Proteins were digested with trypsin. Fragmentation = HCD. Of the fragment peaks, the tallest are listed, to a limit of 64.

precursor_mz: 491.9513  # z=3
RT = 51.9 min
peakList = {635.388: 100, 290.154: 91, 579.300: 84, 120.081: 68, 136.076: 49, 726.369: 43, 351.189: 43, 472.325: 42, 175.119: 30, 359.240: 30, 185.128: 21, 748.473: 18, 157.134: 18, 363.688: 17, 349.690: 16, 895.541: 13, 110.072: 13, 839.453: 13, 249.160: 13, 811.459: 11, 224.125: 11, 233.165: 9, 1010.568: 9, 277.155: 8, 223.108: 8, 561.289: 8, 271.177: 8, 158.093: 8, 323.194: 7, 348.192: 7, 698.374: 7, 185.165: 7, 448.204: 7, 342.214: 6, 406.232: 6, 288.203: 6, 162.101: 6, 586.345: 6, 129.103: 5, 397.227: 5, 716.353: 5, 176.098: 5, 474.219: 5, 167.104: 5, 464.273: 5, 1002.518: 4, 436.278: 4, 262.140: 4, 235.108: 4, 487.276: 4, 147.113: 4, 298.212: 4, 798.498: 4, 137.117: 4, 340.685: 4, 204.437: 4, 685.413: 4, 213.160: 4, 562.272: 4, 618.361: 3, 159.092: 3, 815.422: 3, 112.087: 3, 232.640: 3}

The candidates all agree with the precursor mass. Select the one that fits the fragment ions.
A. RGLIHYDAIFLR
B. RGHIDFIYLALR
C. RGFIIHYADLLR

Candidate B. The counts of b and y ions that match are 2 for A, 18 for B and 2 for C.

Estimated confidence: 0.99
Peak annotations: [(635.388, "y_5"), (290.154, "b_5++"), (579.300, "b_5"), (120.081, "Imm-F"), (136.076, "Imm-Y"), (726.369, "b_6"), (351.189, "b_3"), (472.325, "y_4"), (175.119, "y_1"), (359.240, "y_3"), (185.128, "LA internal"), (748.473, "y_6"), (157.134, "LA-CO internal"), (363.688, "b_6++"), (895.541, "y_7"), (110.072, "Imm-H"), (839.453, "b_7"), (249.160, "IY-CO internal"), (811.459, "a_7"), (224.125, "b_4-NH3++"), (1010.568, "y_8"), (277.155, "IY internal"), (561.289, "b_5-H2O"), (271.177, "y_2-NH3"), (158.093, "y_1-NH3"), (323.194, "a_3"), (348.192, "YLA internal"), (698.374, "a_6"), (342.214, "y_3-NH3"), (288.203, "y_2"), (176.098, "b_3++"), (464.273, "b_4"), (1002.518, "b_8"), (436.278, "a_4"), (298.212, "LAL internal"), (562.272, "b_5-NH3"), (618.361, "y_5-NH3"), (112.087, "Imm-R-NH3"), (232.640, "b_4++")]